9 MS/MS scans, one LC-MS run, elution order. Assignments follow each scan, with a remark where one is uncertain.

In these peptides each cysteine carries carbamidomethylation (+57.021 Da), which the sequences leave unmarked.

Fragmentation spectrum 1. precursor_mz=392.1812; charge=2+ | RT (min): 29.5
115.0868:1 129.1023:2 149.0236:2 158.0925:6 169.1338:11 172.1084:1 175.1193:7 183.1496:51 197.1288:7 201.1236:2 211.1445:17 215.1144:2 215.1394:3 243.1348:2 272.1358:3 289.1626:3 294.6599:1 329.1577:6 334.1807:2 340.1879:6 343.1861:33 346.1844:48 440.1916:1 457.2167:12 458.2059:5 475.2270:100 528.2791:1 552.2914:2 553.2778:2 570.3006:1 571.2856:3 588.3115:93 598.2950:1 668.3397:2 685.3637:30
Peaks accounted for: none made
Suggested sequence: none found
Part of the spectrum fits: VPLEGGGR (2+, m/z 392.72): y1 175.1193, b2 197.1288, y3 289.1626, y4 346.1844, y5 475.2270, y6 588.3115, y7 685.3637

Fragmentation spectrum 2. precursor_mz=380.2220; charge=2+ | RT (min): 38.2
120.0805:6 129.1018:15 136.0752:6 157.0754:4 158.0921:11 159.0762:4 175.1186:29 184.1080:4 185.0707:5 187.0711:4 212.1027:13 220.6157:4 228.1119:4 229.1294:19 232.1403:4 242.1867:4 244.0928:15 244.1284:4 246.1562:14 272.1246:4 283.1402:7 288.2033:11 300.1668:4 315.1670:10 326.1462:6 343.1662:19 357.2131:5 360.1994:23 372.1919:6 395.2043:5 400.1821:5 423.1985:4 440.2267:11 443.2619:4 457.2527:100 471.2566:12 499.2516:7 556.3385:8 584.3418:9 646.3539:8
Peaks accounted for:
  158.0921 y1-NH3
  175.1186 y1
  288.2033 y2
  315.1670 y6-NH3(2+)
  443.2619 y4-NH3
  646.3539 y6
Suggested sequence: LGETALR
Confidence: 0.30
Not ruled out: LTGELAR, 0.20
Different peptides fit this precursor.
Apparently also in the isolation window: LKDAGVVPNAR (3+, m/z 380.56): b2 242.1867, y2 246.1562, b3 357.2131, y3 360.1994, y4 457.2527, b6 584.3418

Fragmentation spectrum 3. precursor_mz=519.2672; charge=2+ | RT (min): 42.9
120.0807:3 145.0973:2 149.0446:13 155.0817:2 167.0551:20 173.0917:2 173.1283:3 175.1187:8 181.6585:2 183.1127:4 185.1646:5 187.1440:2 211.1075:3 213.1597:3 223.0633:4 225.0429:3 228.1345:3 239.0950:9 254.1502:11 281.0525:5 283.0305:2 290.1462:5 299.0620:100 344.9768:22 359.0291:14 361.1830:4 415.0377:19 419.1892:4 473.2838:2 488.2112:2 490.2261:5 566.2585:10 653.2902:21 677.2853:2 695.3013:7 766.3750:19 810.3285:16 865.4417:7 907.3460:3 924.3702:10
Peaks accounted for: none made
Suggested sequence: no reliable match
Part of the spectrum fits: LNDEFEDR (2+, m/z 519.23): y1 175.1187, b2 228.1345, y2 290.1462, y3 419.1892, y4 566.2585, y5 695.3013, y6 810.3285, y7 924.3702

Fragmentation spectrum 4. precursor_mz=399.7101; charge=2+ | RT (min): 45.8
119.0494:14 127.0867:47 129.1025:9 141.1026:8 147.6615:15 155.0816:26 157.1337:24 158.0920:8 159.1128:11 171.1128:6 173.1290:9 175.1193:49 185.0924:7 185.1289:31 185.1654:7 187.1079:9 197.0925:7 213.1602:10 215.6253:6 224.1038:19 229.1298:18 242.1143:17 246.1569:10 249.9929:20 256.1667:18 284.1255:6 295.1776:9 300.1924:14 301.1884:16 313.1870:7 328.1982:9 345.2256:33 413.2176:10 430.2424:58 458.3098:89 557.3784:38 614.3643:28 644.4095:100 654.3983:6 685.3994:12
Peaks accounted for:
  158.0920 y1-NH3
  175.1193 y1
  185.0924 b2
  224.1038 b3-H2O
  229.1298 y2-NH3
  242.1143 b3
  246.1569 y2
Suggested sequence: (+42.01)-AAGVDPAR
Confidence: 0.30
Apparently also in the isolation window: GPSVLVAR (2+, m/z 399.75): b2 155.0816, y3 345.2256, y4 458.3098, y5 557.3784, y6 644.4095

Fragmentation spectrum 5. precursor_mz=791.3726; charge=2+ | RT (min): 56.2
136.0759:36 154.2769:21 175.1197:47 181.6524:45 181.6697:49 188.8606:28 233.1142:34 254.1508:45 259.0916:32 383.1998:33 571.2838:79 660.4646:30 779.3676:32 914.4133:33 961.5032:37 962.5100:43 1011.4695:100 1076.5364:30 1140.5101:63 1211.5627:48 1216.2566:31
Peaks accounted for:
  233.1142 y2
  383.1998 b7(2+)
  571.2838 b5
  914.4133 y9
  961.5032 b9
  962.5100 b9 isotope
  1011.4695 y10
  1076.5364 b10
Suggested sequence: ERTPSPPPVDSADDV
Confidence: 0.90
Modified residues: none
Explained intensity: 43%
From protein: Conserved protein (Rv1864c, P95151)
Taxon: Mycobacterium tuberculosis

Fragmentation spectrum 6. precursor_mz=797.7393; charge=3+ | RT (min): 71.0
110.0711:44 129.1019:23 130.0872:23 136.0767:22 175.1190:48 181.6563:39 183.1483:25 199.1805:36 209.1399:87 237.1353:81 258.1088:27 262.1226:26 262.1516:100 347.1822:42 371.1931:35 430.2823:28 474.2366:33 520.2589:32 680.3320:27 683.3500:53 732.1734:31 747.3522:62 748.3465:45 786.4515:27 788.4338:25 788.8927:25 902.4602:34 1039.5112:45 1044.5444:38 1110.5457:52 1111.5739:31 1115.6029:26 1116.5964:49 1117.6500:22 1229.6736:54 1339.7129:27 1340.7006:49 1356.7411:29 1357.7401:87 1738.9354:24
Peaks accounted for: none made
Suggested sequence: none found

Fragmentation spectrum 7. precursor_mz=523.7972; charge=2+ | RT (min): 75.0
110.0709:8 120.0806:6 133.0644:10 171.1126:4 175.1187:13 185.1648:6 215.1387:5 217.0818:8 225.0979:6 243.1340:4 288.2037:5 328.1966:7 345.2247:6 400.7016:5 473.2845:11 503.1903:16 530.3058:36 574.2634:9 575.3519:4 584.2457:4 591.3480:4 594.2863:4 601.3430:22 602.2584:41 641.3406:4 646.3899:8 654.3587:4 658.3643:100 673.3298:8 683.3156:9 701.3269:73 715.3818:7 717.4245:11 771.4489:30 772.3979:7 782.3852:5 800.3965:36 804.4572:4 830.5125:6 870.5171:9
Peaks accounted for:
  175.1187 y1
  217.0818 b2
  575.3519 y5
  646.3899 y6
  717.4245 y7
  830.5125 y8
Suggested sequence: SELAASLLSR
Confidence: 0.85
Modified residues: none
Explained intensity: 9%
From protein: Galactofuranosyltransferase GlfT2 (glfT2, O53585)
Taxon: Mycobacterium tuberculosis
Apparently also in the isolation window: HSYDVVVIGAGGAGLR (3+, m/z 524.28): b2 225.0979, y2 288.2037, y3 345.2247, y5 473.2845, b4 503.1903, y6 530.3058, y7 601.3430, b5 602.2584, y8 658.3643, b6 701.3269, y9 771.4489, b7 800.3965, y10 870.5171

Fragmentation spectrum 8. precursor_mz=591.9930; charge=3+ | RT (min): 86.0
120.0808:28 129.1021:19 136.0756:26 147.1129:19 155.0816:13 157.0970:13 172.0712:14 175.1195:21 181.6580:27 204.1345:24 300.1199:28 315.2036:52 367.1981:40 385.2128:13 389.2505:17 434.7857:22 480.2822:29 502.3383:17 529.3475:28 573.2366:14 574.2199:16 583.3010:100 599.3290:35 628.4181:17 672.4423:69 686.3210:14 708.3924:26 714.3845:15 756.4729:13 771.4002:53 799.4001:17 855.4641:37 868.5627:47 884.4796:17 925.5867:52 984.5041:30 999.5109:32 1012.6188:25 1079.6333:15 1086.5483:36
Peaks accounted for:
  120.0808 b2-NH3(2+)
  175.1195 y1
  529.3475 y5
  628.4181 y6
  756.4729 y7
Suggested sequence: RVITCTSAEQVVAALR
Confidence: 0.80

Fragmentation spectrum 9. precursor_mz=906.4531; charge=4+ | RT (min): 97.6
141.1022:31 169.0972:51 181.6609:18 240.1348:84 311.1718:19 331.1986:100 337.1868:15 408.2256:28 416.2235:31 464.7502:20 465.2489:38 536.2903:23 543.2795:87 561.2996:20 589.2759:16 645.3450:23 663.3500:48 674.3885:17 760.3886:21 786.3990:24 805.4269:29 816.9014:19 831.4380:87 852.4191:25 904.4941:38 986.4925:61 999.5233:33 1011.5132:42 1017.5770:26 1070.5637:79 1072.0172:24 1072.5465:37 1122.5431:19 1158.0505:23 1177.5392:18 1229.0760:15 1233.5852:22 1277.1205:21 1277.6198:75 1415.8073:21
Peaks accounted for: none made
Suggested sequence: no reliable match

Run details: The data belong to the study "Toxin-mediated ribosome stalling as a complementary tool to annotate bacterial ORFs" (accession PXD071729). The biological material was derived from Mycobacterium tuberculosis H37Rv. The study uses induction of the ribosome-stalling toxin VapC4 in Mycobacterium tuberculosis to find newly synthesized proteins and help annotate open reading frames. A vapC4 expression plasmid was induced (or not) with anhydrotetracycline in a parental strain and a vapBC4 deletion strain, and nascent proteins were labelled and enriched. The digesting enzyme was trypsin. Data were collected on Orbitrap Eclipse.